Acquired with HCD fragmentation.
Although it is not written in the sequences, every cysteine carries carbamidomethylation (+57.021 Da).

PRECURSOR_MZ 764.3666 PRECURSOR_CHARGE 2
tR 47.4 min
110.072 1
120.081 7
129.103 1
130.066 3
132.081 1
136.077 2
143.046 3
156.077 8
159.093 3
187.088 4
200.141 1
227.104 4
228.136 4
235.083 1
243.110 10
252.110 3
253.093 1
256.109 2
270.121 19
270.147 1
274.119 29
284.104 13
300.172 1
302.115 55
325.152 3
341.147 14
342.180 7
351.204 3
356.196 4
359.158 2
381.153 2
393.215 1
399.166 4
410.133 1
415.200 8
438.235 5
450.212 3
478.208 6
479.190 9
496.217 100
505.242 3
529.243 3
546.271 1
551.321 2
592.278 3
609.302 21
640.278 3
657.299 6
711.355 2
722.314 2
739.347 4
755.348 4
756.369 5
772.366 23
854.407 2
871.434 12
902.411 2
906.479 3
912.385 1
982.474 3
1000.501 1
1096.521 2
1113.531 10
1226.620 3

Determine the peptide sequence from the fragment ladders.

The precursor's neutral mass is 1526.719 Da, given m/z 764.3666 and charge 2+.

y ions read from the C-terminal end; the starting point is water plus a proton (19.018):
y1 156.077: +137.059 = H
y2 270.121: +114.044 = N
y3 399.166: +129.045 = E
y4 496.217: +97.051 = P
y5 609.302: +113.085 = L/I
y6 772.366: +163.064 = Y
y7 871.434: +99.068 = V
y9 1113.531: +242.097 = possibly N + Q
y10 1226.620: +113.089 = L/I
Taking the last y ion from MH+ leaves 301.11 = possibly D + W

b series from the N-terminal end, starting value H+ (1.007):
b2 302.115: +301.108 = possibly D + W
b3 415.200: +113.085 = L/I
b4 529.243: +114.043 = N
b5 657.299: +128.056 = Q
b6 756.369: +99.070 = V

Partial sequence: [gap 301.108]LNQVYLPENH. Read L as L or I.

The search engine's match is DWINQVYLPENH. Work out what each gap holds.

- DW: calculated 301.106, observed 301.108
Total: 1526.715 Da calculated, 1526.719 Da from the precursor.

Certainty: confident, 99%
What each peak is: 496.22 y4 | 302.12 b2 | 274.12 a2 | 772.37 y6 | 609.30 y5 | 270.12 y2 | 341.15 int(PEN) | 284.10 b2-H2O | 871.43 y7 | 243.11 int(NQ) | 1113.53 y9 | 479.19 y4-NH3 | 415.20 b3 | 156.08 y1 | 342.18 int(NQV) | 478.21 y4-H2O | 657.30 b5 | 756.37 b6 | 227.10 int(PE) | 356.20 int(INQ) | 228.14 int(IN) | 739.35 b6-NH3 | 399.17 y3 | 982.47 y8-NH3 | 529.24 b4 | 252.11 y2-H2O | 505.24 int(NQVY) | 640.28 b5-NH3 | 159.09 W immonium | 592.28 y5-NH3 | 1226.62 y10 | 381.15 y3-H2O | 854.41 y7-NH3 | 136.08 Y immonium | 902.41 b7-NH3 | 253.09 y2-NH3 | 200.14 int(IN-CO) | 110.07 H immonium | 300.17 int(WI)